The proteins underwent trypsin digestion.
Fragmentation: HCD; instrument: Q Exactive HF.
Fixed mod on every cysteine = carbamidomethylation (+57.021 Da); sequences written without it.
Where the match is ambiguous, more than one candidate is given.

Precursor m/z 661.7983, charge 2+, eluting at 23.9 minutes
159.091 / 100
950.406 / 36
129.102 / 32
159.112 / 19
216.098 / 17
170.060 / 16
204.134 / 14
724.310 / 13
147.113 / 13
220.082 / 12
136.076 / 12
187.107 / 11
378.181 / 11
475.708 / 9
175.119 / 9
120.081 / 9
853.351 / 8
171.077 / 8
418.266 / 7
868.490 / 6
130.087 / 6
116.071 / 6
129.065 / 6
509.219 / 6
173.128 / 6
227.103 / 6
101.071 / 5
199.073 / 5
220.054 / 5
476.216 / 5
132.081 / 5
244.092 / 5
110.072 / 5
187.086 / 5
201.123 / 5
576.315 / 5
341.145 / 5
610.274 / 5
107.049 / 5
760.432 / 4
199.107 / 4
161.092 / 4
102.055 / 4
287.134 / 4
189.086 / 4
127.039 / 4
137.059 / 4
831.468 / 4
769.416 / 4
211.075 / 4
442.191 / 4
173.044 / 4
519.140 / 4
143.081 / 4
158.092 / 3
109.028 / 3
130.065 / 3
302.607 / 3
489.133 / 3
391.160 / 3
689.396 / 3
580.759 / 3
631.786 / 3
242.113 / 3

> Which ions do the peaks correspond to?
* 147.113 = y1
* 378.181 = y3
* 509.219 = y4
* 610.274 = y5
* 724.310 = y6
* 853.351 = y7
* 950.406 = y8
* 475.708 = y8^2+
* 187.107 = b2
* 129.102 = y1-18
* 130.087 = y1-17
* 201.123 = y2-17
* 159.112 = a2
* 199.107 = internal-PE-28
* 216.098 = internal-NT
* 227.103 = internal-PE
* 244.092 = internal-EN
* 341.145 = internal-PEN
* 442.191 = internal-PENT
* 102.055 = imm. E
* 159.091 = imm. W

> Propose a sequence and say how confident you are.
1) SVWPENTMCAK (confidence 99%)